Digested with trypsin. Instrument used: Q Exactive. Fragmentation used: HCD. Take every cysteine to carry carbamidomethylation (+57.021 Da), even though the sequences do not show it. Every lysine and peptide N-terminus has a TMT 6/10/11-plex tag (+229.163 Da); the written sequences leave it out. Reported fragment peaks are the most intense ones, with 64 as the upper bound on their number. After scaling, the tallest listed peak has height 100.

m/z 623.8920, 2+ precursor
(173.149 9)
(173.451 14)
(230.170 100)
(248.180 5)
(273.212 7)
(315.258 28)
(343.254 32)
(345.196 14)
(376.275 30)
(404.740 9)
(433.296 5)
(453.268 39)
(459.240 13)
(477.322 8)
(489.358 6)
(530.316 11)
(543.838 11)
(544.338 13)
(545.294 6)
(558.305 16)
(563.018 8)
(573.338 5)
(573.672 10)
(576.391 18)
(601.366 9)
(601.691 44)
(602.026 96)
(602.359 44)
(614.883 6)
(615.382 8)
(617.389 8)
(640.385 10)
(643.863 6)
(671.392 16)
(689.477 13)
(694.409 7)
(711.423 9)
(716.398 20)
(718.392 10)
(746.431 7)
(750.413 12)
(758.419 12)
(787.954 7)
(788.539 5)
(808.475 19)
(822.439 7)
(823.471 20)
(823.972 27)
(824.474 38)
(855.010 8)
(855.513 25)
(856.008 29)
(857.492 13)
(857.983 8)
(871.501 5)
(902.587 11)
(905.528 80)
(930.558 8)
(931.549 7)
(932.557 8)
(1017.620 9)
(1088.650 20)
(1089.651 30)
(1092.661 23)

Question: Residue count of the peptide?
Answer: 7 residues in total.

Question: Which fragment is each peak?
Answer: intact tag = 230.170 | b1 = 345.196 | y1 = 376.275 | b2 = 459.240 | y2 = 489.358 | a3 = 530.316 | b3 = 558.305 | y3 = 576.391 | precursor-18^2 = 614.883 | precursor-17^2 = 615.382 | b4 = 671.392 | y4 = 689.477 | b5 = 758.419 | y5 = 788.539 | b6 = 871.501 | y6 = 902.587

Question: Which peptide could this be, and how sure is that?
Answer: DNVISLK (firm, 99%)

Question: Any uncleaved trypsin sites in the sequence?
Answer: Zero missed sites.